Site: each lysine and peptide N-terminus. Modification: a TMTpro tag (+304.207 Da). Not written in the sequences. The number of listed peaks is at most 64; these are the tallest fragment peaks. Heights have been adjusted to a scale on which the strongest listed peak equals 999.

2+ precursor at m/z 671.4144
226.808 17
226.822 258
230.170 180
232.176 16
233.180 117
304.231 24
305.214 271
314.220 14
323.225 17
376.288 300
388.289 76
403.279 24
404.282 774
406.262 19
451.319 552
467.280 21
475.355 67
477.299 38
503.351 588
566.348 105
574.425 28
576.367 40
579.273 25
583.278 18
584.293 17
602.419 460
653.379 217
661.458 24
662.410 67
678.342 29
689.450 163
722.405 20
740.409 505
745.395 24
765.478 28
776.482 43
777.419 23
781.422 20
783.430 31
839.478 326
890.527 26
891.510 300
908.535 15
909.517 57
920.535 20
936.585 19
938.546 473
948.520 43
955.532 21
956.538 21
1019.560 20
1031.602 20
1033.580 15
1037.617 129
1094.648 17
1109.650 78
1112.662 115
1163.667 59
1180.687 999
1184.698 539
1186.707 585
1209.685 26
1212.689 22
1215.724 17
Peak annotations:
305.214	cleaved tag
376.288	a1
404.282	b1
451.319	y1
475.355	a2
503.351	b2
566.348	y2
574.425	a3
602.419	b3
653.379	y3
661.458	a4
662.410	parent-H2O^2
689.450	b4
722.405	y4-H2O
740.409	y4
776.482	b5
839.478	y5
891.510	b6
920.535	y6-H2O
938.546	y6
Proposed sequence: VVVSSDK
Est. probability: 99%
PTMs: only the fixed ones
Theoretical neutral mass: 1340.8161 Da
Cleavages seen: 6 of 6

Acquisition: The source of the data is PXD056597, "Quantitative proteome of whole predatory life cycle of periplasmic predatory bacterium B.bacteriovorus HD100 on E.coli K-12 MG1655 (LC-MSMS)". The sample material stems from Bdellovibrio bacteriovorus HD100. Sample conditions: strain: HD100 and K-12 MG1655; material: cell pellet; genotype: wild type; medium: Ca/HEPES buffer. Protease: trypsin. What were the spectra measured on? Orbitrap Fusion Lumos.